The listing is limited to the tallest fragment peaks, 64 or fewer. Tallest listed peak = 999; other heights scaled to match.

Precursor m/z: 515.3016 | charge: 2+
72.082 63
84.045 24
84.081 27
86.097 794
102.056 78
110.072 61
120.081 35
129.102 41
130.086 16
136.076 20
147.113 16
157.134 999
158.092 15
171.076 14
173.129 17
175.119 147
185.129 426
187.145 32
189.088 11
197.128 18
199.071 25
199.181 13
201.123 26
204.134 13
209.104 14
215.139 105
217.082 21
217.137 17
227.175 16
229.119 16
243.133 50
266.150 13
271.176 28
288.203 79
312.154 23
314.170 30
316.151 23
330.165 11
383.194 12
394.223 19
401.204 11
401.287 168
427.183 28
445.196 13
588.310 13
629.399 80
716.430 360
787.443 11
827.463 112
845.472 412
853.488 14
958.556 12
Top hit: ALESLDILR (firm)
Modified residues: none; Calculated mass: 1028.5866 Da; Explained intensity: 90%; Bonds covered: 7 of 8; Protein match: Cell shape-determining protein MreB (mreB, A0A7Y4M679); Location: 330-338; Taxon: Myxococcus xanthus
Identified fragments: 84.045 [Imm-E-H2O] | 86.097 [Imm-L/I] | 102.056 [Imm-E] | 157.134 [a2] | 158.092 [y1-NH3] | 173.129 [internal SL-CO] | 175.119 [y1] | 185.129 [b2] | 189.088 [internal ES-CO] | 199.071 [internal ES-H2O] | 199.181 [internal IL-CO] | 201.123 [internal SL] | 215.139 [internal LE-CO] | 217.082 [internal ES] | 227.175 [internal IL] | 229.119 [internal LD] | 243.133 [internal LE] | 271.176 [y2-NH3] | 288.203 [y2] | 312.154 [internal LES-H2O] | 314.170 [b3] | 316.151 [internal SLD] | 330.165 [internal LES] | 383.194 [b4-H2O] | 401.204 [b4] | 401.287 [y3] | 445.196 [internal ESLD] | 629.399 [y5] | 716.430 [y6] | 827.463 [y7-H2O] | 845.472 [y7] | 958.556 [y8]

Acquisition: The sample derives from Myxococcus xanthus DK 1622. Sample details: strain: DK1622 derivative. The sample was digested using trypsin. Acquired on Q Exactive.